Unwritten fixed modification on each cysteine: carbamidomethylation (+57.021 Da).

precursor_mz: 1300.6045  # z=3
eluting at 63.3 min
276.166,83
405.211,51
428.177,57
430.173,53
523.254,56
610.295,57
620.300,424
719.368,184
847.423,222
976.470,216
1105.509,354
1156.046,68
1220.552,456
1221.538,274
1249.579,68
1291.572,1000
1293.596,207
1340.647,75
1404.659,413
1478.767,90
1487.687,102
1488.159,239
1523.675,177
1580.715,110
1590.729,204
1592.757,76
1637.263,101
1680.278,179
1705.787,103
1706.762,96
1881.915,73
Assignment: LSGPDASLNAPLRADGESEWQDWLADEEQVSQETR
Chance of being right: 0.90
Runners-up: none
Calculated monoisotopic mass: 3898.7882 Da
Precursor error: +0.9 ppm
Backbone bonds with an ion: 15 of 34
Species: Caulobacter vibrioides
Order not fixed by the main ion series: L1-A6, S7-A10, P11-D15, G16-Q21, S31-Q32, T34-R35
Assignments:
- y2, 276.166
- y3, 405.211
- internal WQD, 430.173
- b6-18, 523.254
- y5, 620.300
- y6, 719.368
- y7, 847.423
- y8, 976.470
- y9, 1105.509
- y10, 1220.552
- y11, 1291.572
- b25^2+, 1340.647
- y12, 1404.659
- b15, 1478.767
- y25^2+, 1487.687
- y13, 1590.729
- y29^2+, 1680.278
- y14, 1705.787
- y30-18^2+, 1706.762

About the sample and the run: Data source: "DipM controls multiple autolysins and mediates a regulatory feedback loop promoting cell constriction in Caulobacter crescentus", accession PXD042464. This sample is of Caulobacter vibrioides origin. Experimental condition: strain: NA1000 derivative; material: cells; extract: anti-FLAG co-immunoprecipitation after formaldehyde crosslinking. Digestion enzyme: trypsin. Acquisition: HCD on Q Exactive Plus.